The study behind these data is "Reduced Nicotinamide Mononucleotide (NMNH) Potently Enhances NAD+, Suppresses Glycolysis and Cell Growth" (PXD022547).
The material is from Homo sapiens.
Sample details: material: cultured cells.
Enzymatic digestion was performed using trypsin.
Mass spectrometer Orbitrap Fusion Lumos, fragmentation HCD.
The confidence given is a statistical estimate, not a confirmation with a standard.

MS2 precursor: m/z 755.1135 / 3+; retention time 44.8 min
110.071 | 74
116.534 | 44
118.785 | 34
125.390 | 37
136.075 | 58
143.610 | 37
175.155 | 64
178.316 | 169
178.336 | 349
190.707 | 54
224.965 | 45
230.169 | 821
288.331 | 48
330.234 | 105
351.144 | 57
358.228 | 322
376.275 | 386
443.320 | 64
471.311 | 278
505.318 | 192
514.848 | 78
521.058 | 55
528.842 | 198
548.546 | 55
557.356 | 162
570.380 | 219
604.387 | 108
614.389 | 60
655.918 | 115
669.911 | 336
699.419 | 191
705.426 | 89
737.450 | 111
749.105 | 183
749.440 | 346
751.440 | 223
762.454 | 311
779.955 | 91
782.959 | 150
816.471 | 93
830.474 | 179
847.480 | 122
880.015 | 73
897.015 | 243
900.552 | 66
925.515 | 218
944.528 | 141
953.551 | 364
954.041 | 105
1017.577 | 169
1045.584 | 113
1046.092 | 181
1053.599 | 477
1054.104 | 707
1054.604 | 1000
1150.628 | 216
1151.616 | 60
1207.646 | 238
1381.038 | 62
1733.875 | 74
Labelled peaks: [(376.28, "y(1) +K[TMT6plex]"), (505.32, "y(2) +E"), (604.39, "y(3) +V"), (705.43, "y(4) +T"), (762.45, "y(5) +G"), (925.52, "y(6) +Y"), (1150.63, "y(8) +PQ"), (1207.65, "y(9) +G"), (782.96, "y(10)^2 +K[TMT6plex]"), (847.48, "y(11)^2 +E"), (897.02, "y(12)^2 +V"), (953.55, "y(13)^2 +L"), (358.23, "b(1) +[TMT6plex]-Q"), (471.31, "b(2) +L"), (570.38, "b(3) +V"), (699.42, "b(4) +E"), (528.84, "b(5)^2 +K[TMT6plex]"), (557.36, "b(6)^2 +G"), (669.91, "b(8)^2 +PQ"), (751.44, "b(9)^2 +Y"), (779.96, "b(10)^2 +G"), (830.47, "b(11)^2 +T"), (880.02, "b(12)^2 +V"), (944.53, "b(13)^2 +E"), (330.23, "a(1)"), (443.32, "a(2)"), (749.11, "precursor-18^3"), (749.44, "precursor-17^3"), (136.08, "imm Y"), (230.17, "whole tag")]
Best match: [TMT6plex]-QLVEK[TMT6plex]GPQYGTVEK[TMT6plex] [confident]
Mods: a TMT 6/10/11-plex tag on the N-terminus, a TMT 6/10/11-plex tag on K5 and a TMT 6/10/11-plex tag on K14
Elemental formula: C94[13C]12H174N21[15N]3O29
Monoisotopic mass: 2262.3192 Da
Matched intensity: 59%
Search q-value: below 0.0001
Observed mass: 2262.319 Da